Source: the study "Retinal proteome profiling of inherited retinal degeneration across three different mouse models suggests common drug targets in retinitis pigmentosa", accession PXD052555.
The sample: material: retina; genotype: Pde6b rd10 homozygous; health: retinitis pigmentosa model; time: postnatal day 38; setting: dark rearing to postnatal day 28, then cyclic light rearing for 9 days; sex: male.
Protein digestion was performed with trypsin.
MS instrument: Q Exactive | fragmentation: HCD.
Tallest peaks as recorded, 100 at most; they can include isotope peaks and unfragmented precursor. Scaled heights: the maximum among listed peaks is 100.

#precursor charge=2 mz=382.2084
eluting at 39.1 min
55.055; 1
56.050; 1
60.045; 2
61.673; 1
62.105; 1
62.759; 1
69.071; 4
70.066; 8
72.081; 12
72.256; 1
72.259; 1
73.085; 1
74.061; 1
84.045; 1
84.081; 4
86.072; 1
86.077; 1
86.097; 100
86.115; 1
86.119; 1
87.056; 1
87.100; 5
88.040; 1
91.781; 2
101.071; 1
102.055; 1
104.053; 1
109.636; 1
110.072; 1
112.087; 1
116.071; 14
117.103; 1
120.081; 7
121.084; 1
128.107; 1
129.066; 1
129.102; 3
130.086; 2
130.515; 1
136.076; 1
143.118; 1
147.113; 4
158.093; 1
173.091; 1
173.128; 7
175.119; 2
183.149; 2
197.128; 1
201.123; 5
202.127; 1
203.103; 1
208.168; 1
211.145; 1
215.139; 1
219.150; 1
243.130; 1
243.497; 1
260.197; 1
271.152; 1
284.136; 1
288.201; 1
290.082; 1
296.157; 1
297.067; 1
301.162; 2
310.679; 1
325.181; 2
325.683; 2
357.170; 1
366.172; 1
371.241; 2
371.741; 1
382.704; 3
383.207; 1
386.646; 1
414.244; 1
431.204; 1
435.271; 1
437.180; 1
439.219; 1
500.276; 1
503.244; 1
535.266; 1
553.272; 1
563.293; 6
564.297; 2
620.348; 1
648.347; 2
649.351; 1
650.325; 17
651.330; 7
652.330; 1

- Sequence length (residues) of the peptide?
  7 residues.

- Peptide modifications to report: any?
  No modification to report.

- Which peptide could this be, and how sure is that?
    ISGRFSP, probability 95%

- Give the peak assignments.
  * 60.05 = imm. S
* 70.07 = imm. P
* 86.10 = imm. L/I
* 112.09 = imm. R-17
* 116.07 = y1
* 120.08 = imm. F
* 121.08 = imm. F 13C
* 173.13 = a2
* 201.12 = b2
* 202.13 = b2 13C
* 203.10 = y2
* 301.16 = int SGR
* 414.24 = b4
* 563.29 = y5
* 564.30 = y5 13C
* 620.35 = a6
* 648.35 = b6
* 649.35 = b6 13C
* 650.33 = y6
* 651.33 = y6 13C
* 652.33 = y6 13C2

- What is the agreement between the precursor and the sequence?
  The theoretical value, m/z 382.2085, yields a relative error of -0.2 ppm.